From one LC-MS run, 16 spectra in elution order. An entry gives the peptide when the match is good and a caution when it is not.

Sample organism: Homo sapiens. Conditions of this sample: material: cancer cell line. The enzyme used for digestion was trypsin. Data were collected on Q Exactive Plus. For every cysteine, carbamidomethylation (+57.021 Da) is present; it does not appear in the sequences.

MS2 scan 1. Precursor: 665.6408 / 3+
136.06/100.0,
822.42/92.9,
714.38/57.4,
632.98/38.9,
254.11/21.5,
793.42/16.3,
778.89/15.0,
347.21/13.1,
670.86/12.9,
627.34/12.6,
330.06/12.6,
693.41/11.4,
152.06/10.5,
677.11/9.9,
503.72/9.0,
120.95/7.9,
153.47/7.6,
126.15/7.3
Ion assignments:
mz,ion
693.41,y6
347.21,y6(2+)
627.34,y11(2+)
670.86,y12(2+) +S
714.38,y13(2+) +S
778.89,y14(2+) +E
822.42,y15(2+) +S
254.11,b3-98
503.72,b10-98(2+)
632.98,parent-98(3+)
Match: S[+79.9663]PSSESSPQHPTPPARPR
Conf.: fair, 70%
Competing matches: SPS[+79.9663]SESSPQHPTPPARPR, speculative, 20%
Too few site-determining ions to place the modification firmly.
Source protein: Dual specificity mitogen-activated protein kinase kinase 7 (MAP2K7, O14733)
Location: 55-72
Species: Homo sapiens

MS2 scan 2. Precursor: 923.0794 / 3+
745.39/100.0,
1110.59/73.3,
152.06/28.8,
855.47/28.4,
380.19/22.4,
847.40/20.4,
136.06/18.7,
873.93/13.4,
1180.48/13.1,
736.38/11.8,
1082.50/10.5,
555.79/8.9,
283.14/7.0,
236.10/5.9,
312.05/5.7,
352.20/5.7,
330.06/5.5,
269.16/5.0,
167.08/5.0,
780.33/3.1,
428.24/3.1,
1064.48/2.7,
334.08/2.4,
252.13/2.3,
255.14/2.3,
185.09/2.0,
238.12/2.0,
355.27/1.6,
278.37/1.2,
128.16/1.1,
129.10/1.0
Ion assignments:
mz,ion
855.47,y8
428.24,y8(2+)
1110.59,y11 +PSA
555.79,y11(2+)
745.39,y15(2+)
255.14,y2-17
167.08,b2-98
334.08,b3-98
1180.48,b11-98
780.33,b15-98(2+)
185.09,internal-PS
252.13,internal-PPG
283.14,internal-GQP
380.19,internal-GQPP
Match: S[+79.9663]PS[+79.9663]PPTQHTGQPPGQPSAPSQLSAPR
Conf.: tentative, 50%

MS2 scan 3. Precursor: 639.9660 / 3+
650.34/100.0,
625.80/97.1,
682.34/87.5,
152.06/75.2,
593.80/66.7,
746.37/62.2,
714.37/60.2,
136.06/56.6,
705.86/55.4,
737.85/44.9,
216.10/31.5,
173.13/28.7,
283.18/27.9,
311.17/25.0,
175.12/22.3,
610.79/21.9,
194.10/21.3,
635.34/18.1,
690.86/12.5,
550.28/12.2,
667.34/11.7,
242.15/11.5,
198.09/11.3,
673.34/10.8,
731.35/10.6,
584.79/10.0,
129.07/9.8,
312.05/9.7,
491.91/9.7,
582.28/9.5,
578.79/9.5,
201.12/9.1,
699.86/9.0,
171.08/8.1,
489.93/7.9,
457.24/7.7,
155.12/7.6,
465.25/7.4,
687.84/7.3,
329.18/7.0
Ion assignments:
mz,ion
175.12,y1 +R
129.07,b2 +AG
216.10,b3 +S
329.18,b4 +L
457.24,b5 +Q
465.25,y9-98(2+)
582.28,y11-98(2+)
625.80,y12-98(2+)
682.34,y13-98(2+)
746.37,y14-98(2+)
198.09,b3-18
311.17,b4-18
Match: AGSLQLSSM[+15.9949]S[+79.9663]AGNSSLRR
Conf.: speculative, 25%
Competing matches: AGSLQLSSM[+15.9949]SAGNSS[+79.9663]LRR, speculative, 20%; AGSLQLSSM[+15.9949]SAGNS[+79.9663]SLRR, speculative, 20%; AGSLQLSS[+79.9663]M[+15.9949]SAGNSSLRR, speculative, 15%
Too few site-determining ions to place the modification firmly.

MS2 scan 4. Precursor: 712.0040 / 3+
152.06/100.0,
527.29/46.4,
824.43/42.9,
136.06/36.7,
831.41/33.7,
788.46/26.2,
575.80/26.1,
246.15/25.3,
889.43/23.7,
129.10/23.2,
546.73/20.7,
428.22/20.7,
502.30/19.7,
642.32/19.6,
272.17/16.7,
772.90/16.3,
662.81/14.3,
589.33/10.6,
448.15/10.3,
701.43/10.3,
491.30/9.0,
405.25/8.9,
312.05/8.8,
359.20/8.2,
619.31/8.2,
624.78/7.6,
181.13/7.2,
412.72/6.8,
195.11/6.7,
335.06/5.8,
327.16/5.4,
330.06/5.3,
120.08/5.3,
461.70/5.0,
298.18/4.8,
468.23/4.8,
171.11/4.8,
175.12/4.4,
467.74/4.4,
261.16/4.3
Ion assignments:
mz,ion
175.12,y1 +R
272.17,y2 +P
359.20,y3 +S
491.30,b5
246.15,b5(2+)
701.43,b7 +PI
788.46,b8 +S
428.22,y4-98
527.29,y5-98
642.32,y6-98
461.70,y8-98(2+)
624.78,y11-98(2+)
298.18,internal-PIS
327.16,internal-PTQ
405.25,internal-PPPI
502.30,internal-PPPPI
589.33,internal-PPPPIS
Match: KAPPPPISPTQLS[+79.9663]DVS[+79.9663]SPR
Conf.: fair, 80%
Competing matches: KAPPPPISPTQLS[+79.9663]DVSS[+79.9663]PR, speculative, 10%; KAPPPPISPT[+79.9663]QLSDVS[+79.9663]SPR, speculative, 5%
Too few site-determining ions to place the modification firmly.
Source protein: Ankycorbin (RAI14, Q9P0K7)
Location: 274-292
Species: Homo sapiens

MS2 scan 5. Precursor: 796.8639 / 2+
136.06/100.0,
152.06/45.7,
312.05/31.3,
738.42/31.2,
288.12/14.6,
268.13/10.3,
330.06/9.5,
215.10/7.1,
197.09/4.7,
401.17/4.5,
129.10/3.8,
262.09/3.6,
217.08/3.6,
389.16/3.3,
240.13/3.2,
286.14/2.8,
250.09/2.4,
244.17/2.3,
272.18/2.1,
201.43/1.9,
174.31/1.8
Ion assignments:
mz,ion
244.17,y2 +PK
215.10,b2 +[+42.0106]-AT
286.14,b3 +A
401.17,b4 +D
129.10,y1-18
197.09,b2-18
268.13,b3-18
Match: [+42.0106]-ATADTPAPASSGLS[+79.9663]PK
Conf.: tentative, 55%
Competing matches: [+42.0106]-ATADTPAPASS[+79.9663]GLSPK, speculative, 10%; [+42.0106]-ATADTPAPAS[+79.9663]SGLSPK, speculative, 10%; [+42.0106]-ATADT[+79.9663]PAPASSGLSPK, speculative, 10%
Too few site-determining ions to place the modification firmly.
Source protein: Zinc finger C3H1 domain-containing protein (ZFC3H1, O60293)
Location: 2-17
Species: Homo sapiens

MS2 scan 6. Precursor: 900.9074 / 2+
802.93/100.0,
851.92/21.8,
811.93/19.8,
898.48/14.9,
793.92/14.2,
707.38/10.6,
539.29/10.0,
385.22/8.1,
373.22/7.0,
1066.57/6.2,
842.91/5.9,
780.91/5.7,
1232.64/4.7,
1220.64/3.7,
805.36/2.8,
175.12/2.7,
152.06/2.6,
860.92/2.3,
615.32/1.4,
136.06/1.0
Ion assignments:
mz,ion
175.12,y1 +R
373.22,y3 +PT
805.36,y7
385.22,b3 +RID
539.29,y5-98
707.38,y7-98
615.32,b5-18
898.48,b8-98
1066.57,b10-98
851.92,parent-98(2+)
Match: RIDFTPVS[+79.9663]PAPS[+79.9663]PTR
Conf.: tentative, 50%
Competing matches: RIDFT[+79.9663]PVSPAPS[+79.9663]PTR, speculative, 35%
Too few site-determining ions to place the modification firmly.
Source protein: PABIR family member 2 (PABIR2, Q7Z309)
Location: 108-122
Species: Homo sapiens

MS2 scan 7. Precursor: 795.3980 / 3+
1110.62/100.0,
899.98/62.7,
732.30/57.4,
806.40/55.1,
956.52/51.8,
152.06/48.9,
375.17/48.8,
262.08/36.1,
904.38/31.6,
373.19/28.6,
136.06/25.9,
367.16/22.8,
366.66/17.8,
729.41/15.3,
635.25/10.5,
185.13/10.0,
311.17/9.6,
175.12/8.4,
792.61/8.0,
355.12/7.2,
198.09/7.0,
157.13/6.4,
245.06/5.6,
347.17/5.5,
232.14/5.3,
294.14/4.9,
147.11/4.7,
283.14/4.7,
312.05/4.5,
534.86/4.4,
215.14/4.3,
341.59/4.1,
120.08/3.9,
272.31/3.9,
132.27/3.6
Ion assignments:
mz,ion
175.12,y1 +R
1110.62,y10
729.41,y13(2+) +PLH
262.08,b2 +M[+15.9949]N
375.17,b3 +I
899.98,y17-98(2+)
956.52,y18-98(2+)
198.09,b2-64
245.06,b2-17
311.17,b3-64
347.17,a3
Match: M[+15.9949]NILGSQS[+79.9663]PLHPSTLSTVIHR
Conf.: fair, 70%
Competing matches: M[+15.9949]NILGS[+79.9663]QSPLHPSTLSTVIHR, speculative, 20%
Too few site-determining ions to place the modification firmly.
Source protein: Growth factor receptor-bound protein 10 (GRB10, Q13322)
Location: 469-489
Species: Homo sapiens

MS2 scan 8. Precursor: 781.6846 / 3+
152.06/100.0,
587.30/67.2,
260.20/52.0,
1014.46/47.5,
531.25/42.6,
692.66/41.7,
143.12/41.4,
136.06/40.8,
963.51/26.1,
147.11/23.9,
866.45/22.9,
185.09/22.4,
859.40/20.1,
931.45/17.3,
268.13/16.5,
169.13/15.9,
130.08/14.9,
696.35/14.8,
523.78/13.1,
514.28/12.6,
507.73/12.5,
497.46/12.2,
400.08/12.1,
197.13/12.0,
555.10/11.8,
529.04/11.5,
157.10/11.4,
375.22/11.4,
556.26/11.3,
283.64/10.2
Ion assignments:
mz,ion
147.11,y1 +K
260.20,y2 +L
375.22,y3 +D
587.30,y5 +PD
531.25,y9(2+)
130.08,y1-17
866.45,y8-98
963.51,y9-98
143.12,a2
Match: GLPS[+79.9663]TSSKEDVTPPLS[+79.9663]PDDLK
Conf.: speculative, 25%
Competing matches: GLPSTSSKEDVT[+79.9663]PPLS[+79.9663]PDDLK, speculative, 20%; GLPSTS[+79.9663]SKEDVTPPLS[+79.9663]PDDLK, speculative, 15%; GLPSTSS[+79.9663]KEDVTPPLS[+79.9663]PDDLK, speculative, 15%
Too few site-determining ions to place the modification firmly.

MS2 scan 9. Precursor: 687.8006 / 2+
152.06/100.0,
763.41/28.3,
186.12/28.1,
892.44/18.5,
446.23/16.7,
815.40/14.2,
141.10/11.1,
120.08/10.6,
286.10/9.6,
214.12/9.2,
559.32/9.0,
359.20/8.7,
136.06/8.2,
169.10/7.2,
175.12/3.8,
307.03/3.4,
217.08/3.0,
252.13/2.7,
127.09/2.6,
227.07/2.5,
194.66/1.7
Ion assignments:
mz,ion
175.12,y1 +R
359.20,y3 +PS
446.23,y4 +S
559.32,y5 +L
763.41,y7 +GF
892.44,y8 +E
217.08,b2 +SE
286.10,b3-98
120.08,F immonium
Match: SES[+79.9663]VEGFLSPSR
Conf.: good, 95%
Competing matches: S[+79.9663]ESVEGFLSPSR, speculative, 5%
Too few site-determining ions to place the modification firmly.
Elemental formula: C55H88N15O24P
Backbone bonds with an ion: 7 of 11
Source protein: Calmodulin-regulated spectrin-associated protein 2 (CAMSAP2, Q08AD1)
Location: 1311-1322
Species: Homo sapiens
Stretches of unproven order: S1-E2, S3-V4, G6-F7, P10-S11

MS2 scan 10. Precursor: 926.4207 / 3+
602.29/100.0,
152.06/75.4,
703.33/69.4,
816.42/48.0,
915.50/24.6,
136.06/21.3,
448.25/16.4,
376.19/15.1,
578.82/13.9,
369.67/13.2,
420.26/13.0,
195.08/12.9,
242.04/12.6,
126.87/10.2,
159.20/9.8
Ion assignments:
mz,ion
376.19,y3 +NSR
602.29,y5 +PE
703.33,y6 +T
816.42,y7 +L
915.50,y8 +V
448.25,b5-98
Match: AS[+79.9663]PPIETDLQNQACQEVLTPENSR
Conf.: good, 85%
Elemental formula: C111H182N33O46PS
Backbone bonds with an ion: 5 of 23
Source protein: RNA-binding protein 20 (RBM20, Q5T481)
Location: 1086-1109
Species: Homo sapiens
Stretches of unproven order: A1-E16, P20-E21, N22-R24

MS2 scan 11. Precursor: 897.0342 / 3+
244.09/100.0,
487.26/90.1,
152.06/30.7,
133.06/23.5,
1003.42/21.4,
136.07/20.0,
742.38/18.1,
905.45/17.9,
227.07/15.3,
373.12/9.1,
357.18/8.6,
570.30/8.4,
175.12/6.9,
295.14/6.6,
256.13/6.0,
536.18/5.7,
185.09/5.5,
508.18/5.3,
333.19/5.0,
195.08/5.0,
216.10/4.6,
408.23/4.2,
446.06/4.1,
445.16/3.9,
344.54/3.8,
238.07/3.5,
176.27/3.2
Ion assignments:
mz,ion
175.12,y1 +R
333.19,y3 +GT
487.26,y5 +PG
1003.42,y9
244.09,b2 +DQ
357.18,b3 +L
570.30,y6-98
742.38,y8-98
905.45,y9-98
227.07,b2-17
216.10,a2
373.12,internal-PDC
536.18,internal-PDCY
Match: DQLPDCYSTT[+79.9663]PGGTLYATT[+79.9663]PGGTR
Conf.: tentative, 45%
Competing matches: DQLPDCYS[+79.9663]TTPGGTLYATT[+79.9663]PGGTR, speculative, 15%; DQLPDCYST[+79.9663]TPGGTLYATT[+79.9663]PGGTR, speculative, 10%; DQLPDCY[+79.9663]STTPGGTLYATT[+79.9663]PGGTR, speculative, 10%
Too few site-determining ions to place the modification firmly.

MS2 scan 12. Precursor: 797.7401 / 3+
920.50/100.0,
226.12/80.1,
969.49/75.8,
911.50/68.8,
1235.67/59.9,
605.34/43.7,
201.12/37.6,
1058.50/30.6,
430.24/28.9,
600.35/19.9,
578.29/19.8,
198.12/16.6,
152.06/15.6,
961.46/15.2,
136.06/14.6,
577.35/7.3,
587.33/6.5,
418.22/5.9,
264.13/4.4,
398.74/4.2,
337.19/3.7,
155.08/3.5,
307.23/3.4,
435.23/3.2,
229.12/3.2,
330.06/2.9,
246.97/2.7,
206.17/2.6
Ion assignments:
mz,ion
430.24,y4
600.35,y6 +GL
398.74,y8(2+) +PV
969.49,y19(2+)
229.12,b2 +DI
1235.67,y13-98
920.50,y19-98(2+)
201.12,a2
155.08,internal-PG
198.12,internal-PQ-28
226.12,internal-PQ
605.34,internal-PGLSLH
Match: DIPQPGLSLHPSSS[+79.9663]VPVGLPTGR
Conf.: speculative, 35%
Competing matches: DIPQPGLSLHPSS[+79.9663]SVPVGLPTGR, speculative, 30%; DIPQPGLSLHPS[+79.9663]SSVPVGLPTGR, speculative, 20%
Too few site-determining ions to place the modification firmly.
Source protein: Rho guanine nucleotide exchange factor 28 (ARHGEF28, Q8N1W1)
Location: 723-745
Species: Homo sapiens

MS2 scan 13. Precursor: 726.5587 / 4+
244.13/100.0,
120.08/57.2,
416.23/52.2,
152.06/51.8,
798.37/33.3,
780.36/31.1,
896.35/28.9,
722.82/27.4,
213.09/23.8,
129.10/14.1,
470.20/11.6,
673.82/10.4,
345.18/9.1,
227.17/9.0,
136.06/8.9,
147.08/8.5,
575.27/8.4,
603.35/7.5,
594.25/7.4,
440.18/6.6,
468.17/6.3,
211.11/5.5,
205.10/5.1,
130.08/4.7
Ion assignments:
mz,ion
416.23,y4
896.35,y8
594.25,y10(2+) +YK
722.82,y12(2+) +WA
798.37,y8-98
673.82,y12-98(2+)
575.27,b11-98(2+)
205.10,internal-GF
213.09,internal-PD
470.20,internal-PDWA
120.08,F immonium
Match: MKT[+79.9663]PADTGFAFPDWAYKPESS[+79.9663]PGSR
Conf.: tentative, 40%
Competing matches: MKT[+79.9663]PADTGFAFPDWAYKPES[+79.9663]SPGSR, speculative, 10%; MKTPADT[+79.9663]GFAFPDWAYKPESS[+79.9663]PGSR, speculative, 5%
Too few site-determining ions to place the modification firmly.

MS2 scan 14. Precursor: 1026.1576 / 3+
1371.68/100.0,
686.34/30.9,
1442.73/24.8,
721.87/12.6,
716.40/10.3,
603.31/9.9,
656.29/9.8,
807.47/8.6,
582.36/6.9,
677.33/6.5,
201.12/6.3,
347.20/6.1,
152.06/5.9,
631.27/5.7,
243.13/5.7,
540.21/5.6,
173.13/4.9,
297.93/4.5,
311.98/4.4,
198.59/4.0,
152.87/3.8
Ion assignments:
mz,ion
347.20,y3 +ATR
603.31,y5 +QQ
716.40,y6 +L
1371.68,y12
686.34,y12(2+)
1442.73,y13 +A
721.87,y13(2+)
677.33,y12-18(2+)
173.13,internal-SL-28
201.12,internal-SL
243.13,internal-LE
656.29,internal-PEDSQV
Match: GGAGTGGTGS[+79.9663]PQASLEILAPEDSQVLQQATR
Conf.: tentative, 40%
Competing matches: GGAGTGGTGSPQAS[+79.9663]LEILAPEDSQVLQQATR, speculative, 5%; GGAGT[+79.9663]GGTGSPQASLEILAPEDSQVLQQATR, speculative, 5%; GGAGTGGT[+79.9663]GSPQASLEILAPEDSQVLQQATR, speculative, 5%
Too few site-determining ions to place the modification firmly.

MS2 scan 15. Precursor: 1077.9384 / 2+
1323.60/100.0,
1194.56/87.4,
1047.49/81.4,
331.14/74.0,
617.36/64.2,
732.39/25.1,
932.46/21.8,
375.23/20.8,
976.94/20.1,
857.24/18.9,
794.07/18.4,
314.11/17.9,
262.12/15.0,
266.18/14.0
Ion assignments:
mz,ion
375.23,y3 +SLR
617.36,y5 +LE
732.39,y6 +D
932.46,y8 +EA
1047.49,y9 +D
1194.56,y10 +F
1323.60,y11 +E
262.12,b2 +NF
331.14,b3-98
Match: NFS[+79.9663]CGSVEFDEADLESLR
Conf.: fair, 80%
Competing matches: NFSCGS[+79.9663]VEFDEADLESLR, speculative, 20%
Too few site-determining ions to place the modification firmly.
Source protein: Pleckstrin homology-like domain family B member 2 (PHLDB2, Q86SQ0)
Location: 382-399
Species: Homo sapiens

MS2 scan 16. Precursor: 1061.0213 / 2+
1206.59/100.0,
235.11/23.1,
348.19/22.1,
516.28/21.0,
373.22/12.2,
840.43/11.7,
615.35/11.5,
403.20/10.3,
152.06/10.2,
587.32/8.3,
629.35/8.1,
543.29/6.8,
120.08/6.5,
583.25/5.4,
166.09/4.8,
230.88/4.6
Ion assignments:
mz,ion
373.22,y3 +PTR
235.11,b2 +SF
348.19,b3 +L
840.43,y8-98
1206.59,y12-98
587.32,b6-18
120.08,F immonium
Match: SFLVASVLPGPDGNINS[+79.9663]PTR
Conf.: good, 90%
Elemental formula: C90H146N25O32P
Backbone bonds with an ion: 3 of 19
Source protein: Pogo transposable element with ZNF domain (POGZ, Q7Z3K3)
Location: 1322-1341
Species: Homo sapiens
Stretches of unproven order: S1-F2, V4-S17, P18-R20